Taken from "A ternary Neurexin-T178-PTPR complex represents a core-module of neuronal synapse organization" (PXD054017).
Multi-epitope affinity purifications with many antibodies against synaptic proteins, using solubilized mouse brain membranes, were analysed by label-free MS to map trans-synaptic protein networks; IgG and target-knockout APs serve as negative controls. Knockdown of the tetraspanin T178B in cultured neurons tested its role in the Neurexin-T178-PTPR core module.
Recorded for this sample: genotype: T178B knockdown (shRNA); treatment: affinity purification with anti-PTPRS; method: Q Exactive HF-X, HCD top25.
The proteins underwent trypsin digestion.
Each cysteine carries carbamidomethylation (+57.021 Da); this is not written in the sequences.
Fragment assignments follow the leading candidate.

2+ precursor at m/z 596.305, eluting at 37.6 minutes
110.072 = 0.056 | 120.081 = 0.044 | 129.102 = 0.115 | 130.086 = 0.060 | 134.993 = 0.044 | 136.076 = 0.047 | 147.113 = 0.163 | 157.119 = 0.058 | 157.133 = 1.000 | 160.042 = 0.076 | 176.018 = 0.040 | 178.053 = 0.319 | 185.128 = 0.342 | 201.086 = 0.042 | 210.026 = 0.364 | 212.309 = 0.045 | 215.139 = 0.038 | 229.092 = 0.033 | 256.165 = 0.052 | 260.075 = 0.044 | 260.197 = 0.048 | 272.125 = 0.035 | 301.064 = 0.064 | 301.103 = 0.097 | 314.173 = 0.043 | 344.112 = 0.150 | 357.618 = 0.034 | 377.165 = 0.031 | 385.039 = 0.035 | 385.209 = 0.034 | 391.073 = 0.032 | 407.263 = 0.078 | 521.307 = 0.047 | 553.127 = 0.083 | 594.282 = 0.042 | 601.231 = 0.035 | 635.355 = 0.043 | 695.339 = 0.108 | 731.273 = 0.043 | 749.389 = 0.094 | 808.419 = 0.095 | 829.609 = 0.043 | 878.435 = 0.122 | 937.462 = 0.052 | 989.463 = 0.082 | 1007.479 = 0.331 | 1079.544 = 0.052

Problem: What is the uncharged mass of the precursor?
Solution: It is 1190.595 Da, since (m/z − 1.00728) × 2 gives that value.

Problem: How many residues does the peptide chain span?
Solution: Length: 10 residues.

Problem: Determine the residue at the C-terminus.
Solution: The residue is lysine (K).

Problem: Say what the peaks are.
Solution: 120.08 [F immonium]; 129.10 [y1-H2O]; 130.09 [y1-NH3]; 147.11 [y1]; 157.13 [a2]; 185.13 [b2]; 229.09 [NN internal]; 260.20 [y2]; 314.17 [b3]; 407.26 [y3]; 521.31 [y4]; 635.36 [y5]; 749.39 [y6]; 878.44 [y7]; 989.46 [y8-H2O]; 1007.48 [y8]

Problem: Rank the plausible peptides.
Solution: AIEENNNFIK (very strong, 99%)